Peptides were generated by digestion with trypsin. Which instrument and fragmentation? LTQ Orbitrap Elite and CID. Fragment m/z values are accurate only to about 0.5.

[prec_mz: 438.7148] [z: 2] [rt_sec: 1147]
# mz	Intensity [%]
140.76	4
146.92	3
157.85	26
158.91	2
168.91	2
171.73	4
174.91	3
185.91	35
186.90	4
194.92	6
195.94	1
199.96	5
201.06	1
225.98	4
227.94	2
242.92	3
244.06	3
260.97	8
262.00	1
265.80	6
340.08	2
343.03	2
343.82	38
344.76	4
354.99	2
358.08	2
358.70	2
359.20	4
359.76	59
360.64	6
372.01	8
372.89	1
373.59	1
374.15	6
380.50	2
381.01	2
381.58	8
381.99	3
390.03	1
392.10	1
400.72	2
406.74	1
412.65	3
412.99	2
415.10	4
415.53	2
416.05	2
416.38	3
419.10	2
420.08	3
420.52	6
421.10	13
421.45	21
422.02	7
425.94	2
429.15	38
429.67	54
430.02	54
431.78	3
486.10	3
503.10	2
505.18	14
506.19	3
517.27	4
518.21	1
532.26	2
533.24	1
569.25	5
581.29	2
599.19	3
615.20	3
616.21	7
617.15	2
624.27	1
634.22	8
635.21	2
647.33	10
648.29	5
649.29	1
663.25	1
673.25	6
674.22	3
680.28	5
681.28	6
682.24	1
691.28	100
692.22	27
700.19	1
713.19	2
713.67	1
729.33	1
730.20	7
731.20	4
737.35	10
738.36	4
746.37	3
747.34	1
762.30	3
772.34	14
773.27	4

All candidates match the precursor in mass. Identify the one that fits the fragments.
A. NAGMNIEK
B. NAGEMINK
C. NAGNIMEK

B, sequence NAGEMINK.

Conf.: very high, 99%
Fragment ions: 260.97 [y2] | 374.15 [y3] | 505.18 [y4] | 634.22 [y5] | 691.28 [y6] | 762.30 [y7] | 381.58 [y7^2] | 185.91 [b2] | 372.01 [b4] | 503.10 [b5] | 730.20 [b7] | 244.06 [y2-17] | 673.25 [y6-18] | 225.98 [b3-17] | 354.99 [b4-17] | 486.10 [b5-17] | 599.19 [b6-17] | 713.19 [b7-17] | 157.85 [a2] | 429.67 [precursor-18^2] | 372.89 [b4 M+1] | 506.19 [y4 M+1] | 635.21 [y5 M+1] | 692.22 [y6 M+1]